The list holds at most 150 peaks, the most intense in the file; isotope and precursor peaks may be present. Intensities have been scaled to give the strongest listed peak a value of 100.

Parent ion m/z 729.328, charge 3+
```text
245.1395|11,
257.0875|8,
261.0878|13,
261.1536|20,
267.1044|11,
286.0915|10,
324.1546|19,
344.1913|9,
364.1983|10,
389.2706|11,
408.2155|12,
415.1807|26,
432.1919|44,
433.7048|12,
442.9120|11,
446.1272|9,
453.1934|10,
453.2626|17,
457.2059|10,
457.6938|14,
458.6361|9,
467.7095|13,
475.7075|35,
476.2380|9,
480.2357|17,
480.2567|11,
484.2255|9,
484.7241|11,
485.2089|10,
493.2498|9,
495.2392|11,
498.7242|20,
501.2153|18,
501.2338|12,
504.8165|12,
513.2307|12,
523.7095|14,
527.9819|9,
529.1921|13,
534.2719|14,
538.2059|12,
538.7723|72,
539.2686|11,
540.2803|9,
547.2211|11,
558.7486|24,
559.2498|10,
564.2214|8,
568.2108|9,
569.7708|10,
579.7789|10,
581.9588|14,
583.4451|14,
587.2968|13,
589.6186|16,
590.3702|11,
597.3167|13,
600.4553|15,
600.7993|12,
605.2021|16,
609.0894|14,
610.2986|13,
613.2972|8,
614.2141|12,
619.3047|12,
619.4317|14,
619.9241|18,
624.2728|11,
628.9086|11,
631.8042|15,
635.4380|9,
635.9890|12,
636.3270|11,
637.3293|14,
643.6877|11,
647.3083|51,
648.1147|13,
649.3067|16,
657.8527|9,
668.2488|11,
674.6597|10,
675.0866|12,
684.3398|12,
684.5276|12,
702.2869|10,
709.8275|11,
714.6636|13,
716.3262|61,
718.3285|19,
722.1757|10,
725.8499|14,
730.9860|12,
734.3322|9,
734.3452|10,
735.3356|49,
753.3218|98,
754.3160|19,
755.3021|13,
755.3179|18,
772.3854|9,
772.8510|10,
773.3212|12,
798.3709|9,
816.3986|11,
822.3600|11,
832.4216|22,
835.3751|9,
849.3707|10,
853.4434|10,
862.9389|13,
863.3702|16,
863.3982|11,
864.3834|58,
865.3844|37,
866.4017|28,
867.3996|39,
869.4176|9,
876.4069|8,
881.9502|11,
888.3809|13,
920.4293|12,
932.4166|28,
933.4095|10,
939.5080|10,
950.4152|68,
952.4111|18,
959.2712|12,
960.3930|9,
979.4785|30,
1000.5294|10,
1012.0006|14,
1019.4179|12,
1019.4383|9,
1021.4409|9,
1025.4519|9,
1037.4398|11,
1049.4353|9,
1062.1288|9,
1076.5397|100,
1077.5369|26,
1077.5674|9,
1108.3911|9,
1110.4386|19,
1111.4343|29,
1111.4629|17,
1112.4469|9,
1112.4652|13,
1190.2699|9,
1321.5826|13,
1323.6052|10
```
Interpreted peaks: y2+ +NK 261.1536, y5+ +MMT 624.2728, y6+ +E 753.3218, y7+ +L 866.4017, y7++ 433.7048, y8+ +L 979.4785, y9+ +P 1076.5397, y9++ 538.7723, y11+ +SC[Carbamidomethyl] 1323.6052, b5+ 647.3083, b5++ 324.1546, b6+ +S 734.3452, b7+ +E 863.3982, b7++ 432.1919, b8+ +S 950.4152, b8++ 475.7075, b9+ +C[Carbamidomethyl] 1110.4386, y3-H2O+ 344.1913, y7-NH3+ 849.3707, y14-NH3++ 835.3751, b6-H2O+ 716.3262, b8-H2O+ 932.4166, b9-NH3++ 547.2211, b13-H2O++ 772.8510, PLLE internal 453.2626, y9+ M+1 1077.5369
Match: RIDDFSESC[Carbamidomethyl]PLLEMMTNK
Confidence in the match: very high
Modifications: carbamidomethylation on C9
Molecular formula: C91H148N24O32S3
Intensity explained: 33%
Measured neutral mass: 2184.962 Da

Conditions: The digestion used trypsin. MS instrument: timsTOF Pro.